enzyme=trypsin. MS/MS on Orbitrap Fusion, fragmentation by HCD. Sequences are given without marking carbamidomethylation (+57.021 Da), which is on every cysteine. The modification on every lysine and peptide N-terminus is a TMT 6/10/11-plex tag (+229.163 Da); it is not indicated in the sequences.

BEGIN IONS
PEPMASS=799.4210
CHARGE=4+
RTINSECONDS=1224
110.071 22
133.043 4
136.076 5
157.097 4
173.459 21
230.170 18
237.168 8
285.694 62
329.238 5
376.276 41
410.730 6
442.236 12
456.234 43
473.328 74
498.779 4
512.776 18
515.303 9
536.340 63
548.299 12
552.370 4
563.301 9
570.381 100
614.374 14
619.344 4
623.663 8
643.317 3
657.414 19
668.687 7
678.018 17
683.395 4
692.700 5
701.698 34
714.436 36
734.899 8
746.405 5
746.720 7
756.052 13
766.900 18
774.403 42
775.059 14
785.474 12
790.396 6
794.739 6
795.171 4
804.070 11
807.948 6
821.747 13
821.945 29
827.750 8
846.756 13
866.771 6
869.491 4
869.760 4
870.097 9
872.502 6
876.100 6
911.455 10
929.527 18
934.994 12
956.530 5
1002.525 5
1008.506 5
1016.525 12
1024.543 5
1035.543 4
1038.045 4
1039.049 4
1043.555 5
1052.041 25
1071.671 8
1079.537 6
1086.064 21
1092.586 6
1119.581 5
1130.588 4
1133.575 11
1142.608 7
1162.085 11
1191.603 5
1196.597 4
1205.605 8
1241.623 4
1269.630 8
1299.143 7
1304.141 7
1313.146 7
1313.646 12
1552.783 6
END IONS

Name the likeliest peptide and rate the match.
VGEVCHITCKPEYAYGSAGSPPK
Confidence: very strong

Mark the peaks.
570.38 = y3 | 473.33 = y2 | 285.69 = y3 2+ | 456.23 = b6 2+ | 774.40 = b5 | 376.28 = y1 | 714.44 = y5 | 701.70 = b14 3+ | 821.95 = b10 2+ | 1052.04 = b14 2+ | 110.07 = H immonium | 1086.06 = y16 2+ | 657.41 = y4 | 512.78 = b7 2+ | 230.17 = intact tag | 929.53 = y8 | 678.02 = b13 3+ | 775.06 = b16 3+ | 614.37 = b4 | 846.76 = b19 3+ | 756.05 = b15 3+ | 785.47 = y6 | 548.30 = b10 3+ | 1016.53 = b13 2+ | 934.99 = b12 2+ | 1313.65 = b20 2+ M+1 | 804.07 = b17 3+ | 1133.58 = b15 2+ | 1162.09 = b16 2+ | 911.46 = b6 | 515.30 = b3 | 563.30 = b8 2+ | 1205.61 = b17 2+ | 237.17 = y2 2+ | 827.75 = b18 3+ | 1269.63 = b19 2+ | 623.66 = b12 3+ | 1304.14 = b20-H2O 2+ | 1142.61 = y17 2+ | 1313.15 = b20 2+ | 872.50 = y7 | 1092.59 = y9 | 1552.78 = y13 | 136.08 = Y immonium | 746.41 = a5 | 1024.54 = b7 | 329.24 = b1 | 552.37 = y3-H2O | 1035.54 = y15 2+ | 619.34 = internal TCK | 133.04 = C(cam) immonium | 795.17 = parent-NH3 4+ | 1196.60 = b17-H2O 2+ | 643.32 = b9 2+

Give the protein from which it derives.
Peptidyl-prolyl cis-trans isomerase FKBP4 (FKBP4, Q02790), residues 99 to 121.

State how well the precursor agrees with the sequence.
The error is +1.3 ppm relative to the theoretical m/z of 799.4200.

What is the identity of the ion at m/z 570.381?
The peak at m/z 570.381 belongs to y3, i.e. the last 3 residues (PPK), charge 1+.

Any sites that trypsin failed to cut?
Zero missed sites.